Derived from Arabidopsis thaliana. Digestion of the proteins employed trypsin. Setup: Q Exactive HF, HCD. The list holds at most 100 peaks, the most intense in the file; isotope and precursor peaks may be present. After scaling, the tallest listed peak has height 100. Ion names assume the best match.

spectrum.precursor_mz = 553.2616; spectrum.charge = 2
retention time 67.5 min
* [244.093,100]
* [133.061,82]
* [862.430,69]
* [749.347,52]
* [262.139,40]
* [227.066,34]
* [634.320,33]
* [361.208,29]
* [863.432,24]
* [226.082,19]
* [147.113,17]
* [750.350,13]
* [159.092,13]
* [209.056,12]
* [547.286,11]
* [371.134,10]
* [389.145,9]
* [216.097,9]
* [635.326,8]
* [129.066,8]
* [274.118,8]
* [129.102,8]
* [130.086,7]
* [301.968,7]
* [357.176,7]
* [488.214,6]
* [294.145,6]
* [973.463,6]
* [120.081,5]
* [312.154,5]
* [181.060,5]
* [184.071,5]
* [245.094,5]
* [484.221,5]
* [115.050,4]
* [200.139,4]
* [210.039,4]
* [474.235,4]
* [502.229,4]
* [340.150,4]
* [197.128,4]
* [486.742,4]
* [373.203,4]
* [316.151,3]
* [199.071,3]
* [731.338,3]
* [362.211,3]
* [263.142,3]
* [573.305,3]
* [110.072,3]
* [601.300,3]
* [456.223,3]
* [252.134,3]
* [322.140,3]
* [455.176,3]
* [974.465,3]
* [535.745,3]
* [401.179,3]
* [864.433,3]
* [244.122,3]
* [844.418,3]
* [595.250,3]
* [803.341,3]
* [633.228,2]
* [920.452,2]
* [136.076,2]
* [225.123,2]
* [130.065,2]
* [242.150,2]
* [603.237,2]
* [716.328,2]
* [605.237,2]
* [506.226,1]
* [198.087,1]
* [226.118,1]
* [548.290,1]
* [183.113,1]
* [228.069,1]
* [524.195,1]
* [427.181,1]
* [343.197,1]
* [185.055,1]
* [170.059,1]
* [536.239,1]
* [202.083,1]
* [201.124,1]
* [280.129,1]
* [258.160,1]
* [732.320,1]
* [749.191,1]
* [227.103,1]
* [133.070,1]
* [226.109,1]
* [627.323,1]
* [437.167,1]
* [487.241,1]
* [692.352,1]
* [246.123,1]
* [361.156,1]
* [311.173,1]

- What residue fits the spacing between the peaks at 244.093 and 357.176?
  Gap of 113.083 observed, consistent with residue mass 113.084 for leucine or isoleucine (L/I).

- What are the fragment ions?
  147.11,y1
262.14,y2
361.21,y3
547.29,y4
634.32,y5
749.35,y6
862.43,y7
244.09,b2
357.18,b3
129.10,y1-H2O
130.09,y1-NH3
343.20,y3-H2O
731.34,y6-H2O
732.32,y6-NH3
844.42,y7-H2O
973.46,y8-NH3
486.74,y8-H2O++
226.08,b2-H2O
227.07,b2-NH3
340.15,b3-NH3
455.18,b4-NH3
216.10,a2
242.15,internal-QL
246.12,internal-SW-CO
274.12,internal-SW
316.15,internal-LDS
371.13,internal-DSW-H2O
389.15,internal-DSW
401.18,internal-WVD
488.21,internal-DSWV
502.23,internal-LDSW
159.09,imm. W
228.07,b2-NH3 M+1
245.09,b2 M+1
263.14,y2 M+1
362.21,y3 M+1
487.24,y8-H2O++ M+1
548.29,y4 M+1
635.33,y5 M+1
750.35,y6 M+1
863.43,y7 M+1
864.43,y7 M+2
974.47,y8-NH3 M+1

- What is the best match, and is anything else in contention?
  DQLDSWVDK
Reliability: firm, 99%

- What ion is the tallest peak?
  Peak at m/z 244.093, assigned b2: the first 2 residues (DQ), charge 1+.

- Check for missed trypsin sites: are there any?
  No site was missed.

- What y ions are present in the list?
  y1, y2, y3, y4, y5, y6 and y7.

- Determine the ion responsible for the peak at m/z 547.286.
  The peak at m/z 547.286 is assigned to y4, which represents the last 4 residues (WVDK), charge 1+.